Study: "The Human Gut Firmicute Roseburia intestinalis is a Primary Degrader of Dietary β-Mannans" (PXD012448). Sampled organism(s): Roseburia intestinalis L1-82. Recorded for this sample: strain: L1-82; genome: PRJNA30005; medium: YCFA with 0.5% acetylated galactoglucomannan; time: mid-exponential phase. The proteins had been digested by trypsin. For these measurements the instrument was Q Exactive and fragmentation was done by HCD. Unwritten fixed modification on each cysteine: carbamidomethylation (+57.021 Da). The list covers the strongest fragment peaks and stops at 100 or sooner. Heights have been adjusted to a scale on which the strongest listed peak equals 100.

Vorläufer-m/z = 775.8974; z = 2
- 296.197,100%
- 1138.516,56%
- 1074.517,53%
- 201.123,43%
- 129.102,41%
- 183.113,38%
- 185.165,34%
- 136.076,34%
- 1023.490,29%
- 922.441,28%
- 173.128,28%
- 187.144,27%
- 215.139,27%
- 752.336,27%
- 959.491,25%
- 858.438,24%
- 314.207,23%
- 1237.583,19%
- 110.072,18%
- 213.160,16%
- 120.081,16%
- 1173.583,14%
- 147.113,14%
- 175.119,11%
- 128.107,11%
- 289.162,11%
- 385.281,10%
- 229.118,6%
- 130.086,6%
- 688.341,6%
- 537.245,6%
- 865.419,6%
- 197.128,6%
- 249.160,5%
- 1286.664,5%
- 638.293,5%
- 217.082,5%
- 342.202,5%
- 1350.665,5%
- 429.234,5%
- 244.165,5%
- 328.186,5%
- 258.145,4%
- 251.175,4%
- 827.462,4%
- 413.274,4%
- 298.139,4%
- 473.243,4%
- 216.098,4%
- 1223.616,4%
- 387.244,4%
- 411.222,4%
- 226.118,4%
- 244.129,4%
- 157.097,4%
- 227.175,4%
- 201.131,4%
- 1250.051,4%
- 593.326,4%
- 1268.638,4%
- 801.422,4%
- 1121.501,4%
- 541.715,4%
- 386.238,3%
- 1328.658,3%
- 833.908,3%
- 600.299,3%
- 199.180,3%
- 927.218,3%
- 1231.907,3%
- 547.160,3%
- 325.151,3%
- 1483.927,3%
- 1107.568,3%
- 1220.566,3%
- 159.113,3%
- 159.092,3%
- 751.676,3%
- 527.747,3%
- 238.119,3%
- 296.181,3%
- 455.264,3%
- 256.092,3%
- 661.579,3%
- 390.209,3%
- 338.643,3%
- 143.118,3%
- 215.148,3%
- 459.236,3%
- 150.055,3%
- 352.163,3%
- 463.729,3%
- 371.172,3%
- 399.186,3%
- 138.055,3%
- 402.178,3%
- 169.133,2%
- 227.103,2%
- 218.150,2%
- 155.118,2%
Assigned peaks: [(296.197, "b3-H2O"), (1138.516, "y11"), (1074.517, "y11-CH4SO"), (201.123, "b2"), (183.113, "b2-H2O"), (185.165, "LV-CO internal"), (1023.490, "y10"), (922.441, "y9"), (173.128, "a2"), (187.144, "TL-CO internal"), (215.139, "TL internal"), (752.336, "y7"), (959.491, "y10-CH4SO"), (858.438, "y9-CH4SO"), (314.207, "b3"), (1237.583, "y12"), (213.160, "LV internal"), (1173.583, "y12-CH4SO"), (175.119, "y1"), (289.162, "y3"), (385.281, "a4"), (688.341, "y7-CH4SO"), (537.245, "y5"), (865.419, "y8"), (197.128, "TL-H2O internal"), (1286.664, "y13-CH4SO"), (638.293, "y6"), (217.082, "DT internal"), (1350.665, "y13"), (429.234, "TLVD internal"), (328.186, "LVD internal"), (413.274, "b4"), (473.243, "y5-CH4SO"), (216.098, "NT internal"), (801.422, "y8-CH4SO"), (1220.566, "y12-NH3"), (390.209, "y4")]
First choice: VTLVDTGLNTM(+15.99)TGGR, secure, 99%
Mods: oxidation on M11; Formula: C63H111N19O24S; Calculated monoisotopic mass: 1549.7770 Da; Intensity explained: 69%; Protein's organism: Roseburia intestinalis; Order not fixed by the main ion series: V1-T2